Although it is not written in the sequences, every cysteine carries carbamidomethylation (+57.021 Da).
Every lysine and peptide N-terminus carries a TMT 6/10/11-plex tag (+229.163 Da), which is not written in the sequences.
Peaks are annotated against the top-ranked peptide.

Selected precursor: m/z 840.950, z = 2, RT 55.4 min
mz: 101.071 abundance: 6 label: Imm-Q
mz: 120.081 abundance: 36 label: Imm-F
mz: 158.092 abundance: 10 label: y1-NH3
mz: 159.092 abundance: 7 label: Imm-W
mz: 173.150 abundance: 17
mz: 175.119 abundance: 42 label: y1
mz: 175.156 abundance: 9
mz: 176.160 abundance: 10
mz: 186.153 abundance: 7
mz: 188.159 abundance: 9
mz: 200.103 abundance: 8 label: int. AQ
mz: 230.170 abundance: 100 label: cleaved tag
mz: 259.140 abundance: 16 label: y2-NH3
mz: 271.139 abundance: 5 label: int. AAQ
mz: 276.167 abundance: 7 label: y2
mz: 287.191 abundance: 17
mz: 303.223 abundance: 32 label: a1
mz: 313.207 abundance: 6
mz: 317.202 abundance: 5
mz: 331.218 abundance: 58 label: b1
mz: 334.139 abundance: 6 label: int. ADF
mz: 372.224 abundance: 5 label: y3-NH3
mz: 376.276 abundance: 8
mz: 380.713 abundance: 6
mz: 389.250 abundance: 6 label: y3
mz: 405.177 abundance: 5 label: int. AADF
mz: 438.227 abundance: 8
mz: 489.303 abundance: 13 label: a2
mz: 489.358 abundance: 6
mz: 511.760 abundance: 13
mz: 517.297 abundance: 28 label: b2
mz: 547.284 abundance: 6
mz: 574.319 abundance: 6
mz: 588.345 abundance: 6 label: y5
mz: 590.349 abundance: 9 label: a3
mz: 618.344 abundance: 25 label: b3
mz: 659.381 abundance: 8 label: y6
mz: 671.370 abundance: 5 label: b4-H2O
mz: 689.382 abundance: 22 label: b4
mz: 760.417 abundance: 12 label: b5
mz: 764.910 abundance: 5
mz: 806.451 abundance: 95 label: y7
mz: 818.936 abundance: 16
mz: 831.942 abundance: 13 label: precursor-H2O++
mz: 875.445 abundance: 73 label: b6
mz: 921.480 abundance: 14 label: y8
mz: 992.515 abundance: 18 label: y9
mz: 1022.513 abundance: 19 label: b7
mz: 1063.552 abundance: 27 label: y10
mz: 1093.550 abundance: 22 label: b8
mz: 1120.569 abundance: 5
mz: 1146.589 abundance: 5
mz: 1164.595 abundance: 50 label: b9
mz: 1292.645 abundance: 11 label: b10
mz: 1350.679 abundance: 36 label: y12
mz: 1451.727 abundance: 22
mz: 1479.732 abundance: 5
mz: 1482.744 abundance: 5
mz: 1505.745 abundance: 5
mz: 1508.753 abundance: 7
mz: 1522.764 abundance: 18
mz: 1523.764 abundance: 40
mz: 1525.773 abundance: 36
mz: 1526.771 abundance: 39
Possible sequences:
1. TWTAADFAAQITR: 99%
Elemental formula: C73[13C]4H118N19[15N]O22
Theoretical neutral mass: 1679.8834 Da
Intensity explained: 71%
Bond coverage: 12 of 12
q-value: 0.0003

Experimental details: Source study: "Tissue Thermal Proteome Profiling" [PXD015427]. The sample comes from Rattus norvegicus. Digestion protease: trypsin. Note that the data were acquired on Q Exactive with HCD fragmentation.